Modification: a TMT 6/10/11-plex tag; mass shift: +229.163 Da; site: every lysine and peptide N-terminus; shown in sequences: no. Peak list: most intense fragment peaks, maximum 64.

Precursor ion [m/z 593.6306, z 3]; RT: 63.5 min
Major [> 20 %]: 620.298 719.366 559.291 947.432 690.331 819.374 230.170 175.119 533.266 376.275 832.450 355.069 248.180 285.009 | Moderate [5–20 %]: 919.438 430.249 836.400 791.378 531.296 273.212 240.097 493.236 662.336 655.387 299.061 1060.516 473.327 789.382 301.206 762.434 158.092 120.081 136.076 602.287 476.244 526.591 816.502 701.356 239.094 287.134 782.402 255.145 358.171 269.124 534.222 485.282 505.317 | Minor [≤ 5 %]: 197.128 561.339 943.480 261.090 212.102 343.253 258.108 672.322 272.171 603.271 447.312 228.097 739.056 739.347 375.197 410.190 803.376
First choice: AEEMEQIVSGTAER [high, 99%]
Molecular formula: C70[13C]4H124N19[15N]O28S; Error: -1.1 ppm; Share of listed intensity explained: 75%; Bonds covered: 12 of 13; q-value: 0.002; From protein: Microtubule-associated protein futsch (futsch, Q9W596); Protein positions: 5241-5254; Species: Drosophila melanogaster; Residues the ladder does not order: A12-E13
Peak identities: y1 (175.119); y3 (375.197); y4 (476.244); y5 (533.266); y6 (620.298); y7 (719.366); y8 (832.450); b1 (301.206); b2 (430.249); b3 (559.291); b4 (690.331); b5 (819.374); b6 (947.432); b7 (1060.516); y1-NH3 (158.092); y2-NH3 (287.134); y3-NH3 (358.171); y6-H2O (602.287); y6-NH3 (603.271); y7-H2O (701.356); y9-NH3 (943.480); b4-H2O (672.322); a1 (273.212); a3 (531.296); a4 (662.336); a5 (791.378); a6 (919.438); int EQ-H2O (240.097); int EQ (258.108); int EM (261.090); cleaved tag (230.170)

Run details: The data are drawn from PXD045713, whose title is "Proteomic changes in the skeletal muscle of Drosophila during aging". Derived from Drosophila melanogaster. Conditions of this sample: run type: fraction series; strain: w1118; material: thorax (skeletal muscle), male; mixed conditions: age 1 week and 8 weeks; fraction: 3. Peptides were generated by digestion with trypsin. Spectra were recorded on Orbitrap Fusion using HCD fragmentation.